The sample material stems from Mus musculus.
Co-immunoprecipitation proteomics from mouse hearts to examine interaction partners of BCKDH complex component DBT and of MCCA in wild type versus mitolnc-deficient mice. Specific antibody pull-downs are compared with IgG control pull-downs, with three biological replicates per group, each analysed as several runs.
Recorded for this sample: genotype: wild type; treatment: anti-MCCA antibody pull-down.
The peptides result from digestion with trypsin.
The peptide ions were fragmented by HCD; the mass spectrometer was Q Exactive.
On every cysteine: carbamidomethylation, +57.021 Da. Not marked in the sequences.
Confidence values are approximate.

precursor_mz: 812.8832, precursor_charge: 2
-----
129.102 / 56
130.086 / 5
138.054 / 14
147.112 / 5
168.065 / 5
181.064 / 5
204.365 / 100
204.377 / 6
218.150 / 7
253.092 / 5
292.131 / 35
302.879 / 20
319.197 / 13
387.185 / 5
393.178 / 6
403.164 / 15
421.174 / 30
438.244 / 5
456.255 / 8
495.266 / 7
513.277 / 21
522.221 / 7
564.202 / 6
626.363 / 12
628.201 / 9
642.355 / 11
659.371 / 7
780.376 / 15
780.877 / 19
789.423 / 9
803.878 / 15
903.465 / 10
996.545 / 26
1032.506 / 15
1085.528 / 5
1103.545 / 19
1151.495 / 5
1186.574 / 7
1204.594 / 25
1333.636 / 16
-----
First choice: M(diox)KETAENYLGHTAK 85%
Modifications: dioxidation on M1
Chemical formula: C68H109N19O25S
Calculated mass: 1623.7563 Da
Error: -2.7 ppm
Matched intensity: 59%
Source protein: Stress-70 protein, mitochondrial (Hspa9, P38647)
Protein's organism: Mus musculus
Assignments:
y1-H2O+	129.102
y1-NH3+	130.086
y1+	147.112
y2+	218.150
b2+	292.131
y3+	319.197
a3+	393.178
b3-H2O+	403.164
b3+	421.174
y4-H2O+	438.244
y4+	456.255
y5-H2O+	495.266
y5+	513.277
b4+	522.221
y6+	626.363
y7+	789.423
prec-H2O++	803.878
y8+	903.465
y9+	1032.506
y10-H2O+	1085.528
y10+	1103.545
b10-H2O+	1151.495
y11-H2O+	1186.574
y11+	1204.594
y12+	1333.636